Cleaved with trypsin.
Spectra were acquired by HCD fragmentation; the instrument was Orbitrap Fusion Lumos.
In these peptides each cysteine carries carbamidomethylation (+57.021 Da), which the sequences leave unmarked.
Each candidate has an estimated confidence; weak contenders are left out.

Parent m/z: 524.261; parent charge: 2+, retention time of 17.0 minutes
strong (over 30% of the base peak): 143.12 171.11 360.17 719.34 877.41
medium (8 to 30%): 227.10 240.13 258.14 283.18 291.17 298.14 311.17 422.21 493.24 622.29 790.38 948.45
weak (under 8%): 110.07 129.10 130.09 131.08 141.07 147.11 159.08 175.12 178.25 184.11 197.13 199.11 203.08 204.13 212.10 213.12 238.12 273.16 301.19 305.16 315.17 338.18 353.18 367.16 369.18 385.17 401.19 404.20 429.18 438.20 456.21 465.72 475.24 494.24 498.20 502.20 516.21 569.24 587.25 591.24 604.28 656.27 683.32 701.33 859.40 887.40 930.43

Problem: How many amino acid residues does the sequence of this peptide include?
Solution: Its length is 11 residues.

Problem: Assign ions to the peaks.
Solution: 129.10 = y1-H2O | 130.09 = y1-NH3 | 131.08 = internal AS-CO | 141.07 = internal AS-H2O | 143.12 = a2 | 147.11 = y1 | 159.08 = internal AS | 171.11 = b2 | 199.11 = internal PE-CO | 203.08 = internal AM | 204.13 = y2 | 227.10 = internal PE | 238.12 = y5-H2O²⁺ | 240.13 = b3-H2O | 258.14 = b3 | 273.16 = y3-H2O | 291.17 = y3 | 298.14 = internal APE | 311.17 = b4-H2O | 360.17 = y7²⁺ | 369.18 = internal APEA | 385.17 = internal SAPE | 404.20 = y4-H2O | 422.21 = y4 | 429.18 = internal PEAM | 465.72 = y10-H2O²⁺ | 475.24 = y5-H2O | 493.24 = y5 | 516.21 = internal PEAMS | 604.28 = y6-H2O | 622.29 = y6 | 701.33 = y7-H2O | 719.34 = y7 | 790.38 = y8 | 859.40 = y9-H2O | 877.41 = y9 | 930.43 = y10-H2O | 948.45 = y10

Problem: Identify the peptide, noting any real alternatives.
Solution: VASAPEAMSGK (99%)

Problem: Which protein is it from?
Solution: Carbon monoxide dehydrogenase/acetyl-CoA synthase subunit beta (P27989), residues 577 to 587; the same sequence is also encoded elsewhere (other genes: 1).

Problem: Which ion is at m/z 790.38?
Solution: The signal at m/z 790.38 is annotated y8: the last 8 residues (APEAMSGK), charge 1+.

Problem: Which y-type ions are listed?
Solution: y1, y2, y3, y4, y5, y6, y7, y8, y9 and y10.